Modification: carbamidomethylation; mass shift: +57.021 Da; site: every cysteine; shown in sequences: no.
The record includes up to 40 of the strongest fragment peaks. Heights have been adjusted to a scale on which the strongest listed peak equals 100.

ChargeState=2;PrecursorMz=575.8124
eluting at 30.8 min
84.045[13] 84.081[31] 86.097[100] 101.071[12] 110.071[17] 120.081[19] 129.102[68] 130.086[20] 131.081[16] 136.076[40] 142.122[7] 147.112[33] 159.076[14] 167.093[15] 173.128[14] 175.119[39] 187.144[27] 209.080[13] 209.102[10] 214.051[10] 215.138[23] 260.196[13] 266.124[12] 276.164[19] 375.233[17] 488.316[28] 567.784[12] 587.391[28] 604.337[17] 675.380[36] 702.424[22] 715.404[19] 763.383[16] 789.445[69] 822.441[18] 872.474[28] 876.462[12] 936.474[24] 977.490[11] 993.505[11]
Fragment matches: y(1)+ +R = 175.119 | y(2)+ +T = 276.164 | y(3)+ +V = 375.233 | y(4)+ +I = 488.316 | y(5)+ +V = 587.391 | y(6)+ +D = 702.424 | y(7)+ +S = 789.445 | y(8)+ +M(ox) = 936.474 | b(2)+ +LT = 215.138 | y(8)-CH4SO+ = 872.474 | a(2)+ = 187.144 | imm. L/I = 86.097
Matches: {"LTM(ox)SDVIVTR": 0.99}
PTMs: oxidation on M3 | Formula: C48H87N13O17S | Theoretical neutral mass: 1149.6064 Da | Error: +3.4 ppm | Matched intensity: 44% | Cleavages seen: 8 of 9 | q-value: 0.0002 | Precursor neutral mass: 1149.610 Da | Order not fixed by the main ion series: L1-T2

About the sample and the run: organism=Burkholderia sp. H5.7(2011). Recorded for this sample: strain: SRS-46; genome: SAMN08567954; material: cells; treatment: uranyl nitrate; dose: 1000 µM uranium; time: 1 day; medium: 4 M medium with 0.04% yeast extract. Digest: trypsin. Acquisition instrument: Q Exactive.